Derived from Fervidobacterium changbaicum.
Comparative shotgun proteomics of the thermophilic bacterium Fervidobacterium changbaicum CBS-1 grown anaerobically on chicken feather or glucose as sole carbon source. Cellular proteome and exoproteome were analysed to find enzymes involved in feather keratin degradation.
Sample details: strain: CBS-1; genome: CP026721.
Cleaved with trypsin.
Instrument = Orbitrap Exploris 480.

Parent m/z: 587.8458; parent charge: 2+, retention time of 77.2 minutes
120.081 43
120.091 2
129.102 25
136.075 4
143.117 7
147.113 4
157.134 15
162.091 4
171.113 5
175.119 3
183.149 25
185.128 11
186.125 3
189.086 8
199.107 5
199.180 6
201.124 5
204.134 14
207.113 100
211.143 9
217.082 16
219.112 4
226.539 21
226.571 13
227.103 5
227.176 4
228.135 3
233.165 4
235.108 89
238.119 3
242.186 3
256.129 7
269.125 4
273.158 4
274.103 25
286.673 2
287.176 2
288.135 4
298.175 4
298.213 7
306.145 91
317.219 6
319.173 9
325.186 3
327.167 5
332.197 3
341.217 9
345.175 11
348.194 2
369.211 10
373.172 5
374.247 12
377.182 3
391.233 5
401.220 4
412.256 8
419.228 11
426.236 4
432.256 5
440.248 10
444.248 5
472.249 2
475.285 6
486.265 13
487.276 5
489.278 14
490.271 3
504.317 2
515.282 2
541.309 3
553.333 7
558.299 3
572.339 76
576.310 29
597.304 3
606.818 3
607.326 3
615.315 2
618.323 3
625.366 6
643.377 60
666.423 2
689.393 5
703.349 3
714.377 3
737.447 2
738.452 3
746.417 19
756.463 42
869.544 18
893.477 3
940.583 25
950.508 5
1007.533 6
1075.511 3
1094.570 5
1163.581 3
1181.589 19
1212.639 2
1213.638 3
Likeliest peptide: SFALLAPTGIGK
Certainty: very high, 99%
Calculated mass: 1173.6758 Da; Precursor error: +1.1 ppm; Share of listed intensity explained: 64%; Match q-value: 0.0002; From protein: Reverse gyrase (rgy, A0ABX5QV74); Species: Fervidobacterium changbaicum
Peak assignments: 207.113 -> a2, 306.145 -> b3, 235.108 -> b2, 572.339 -> y6, 643.377 -> y7, 120.081 -> imm(F), 756.463 -> y8, 940.583 -> y10, 129.102 -> y1-H2O, 869.544 -> y9, 157.134 -> internal-AL-CO, 204.134 -> y2, 185.128 -> internal-AL, 419.228 -> b4, 369.211 -> internal-PTGI, 256.129 -> internal-PTG, 143.117 -> internal-GI-CO, 298.213 -> internal-ALL, 625.366 -> y7-H2O, 475.285 -> y5, 199.180 -> internal-LL-CO, 317.219 -> y3, 327.167 -> internal-APTG, 171.113 -> internal-GI, 391.233 -> a4, 199.107 -> internal-PT, 147.113 -> y1, 219.112 -> internal-FA, 426.236 -> internal-PTGIG, 288.135 -> b3-H2O, 227.176 -> internal-LL, 401.220 -> b4-H2O, 332.197 -> internal-FAL, 228.135 -> internal-GIG, 186.125 -> y2-H2O, 238.119 -> internal-PTG-H2O, 738.452 -> y8-H2O, 286.673 -> y6^2+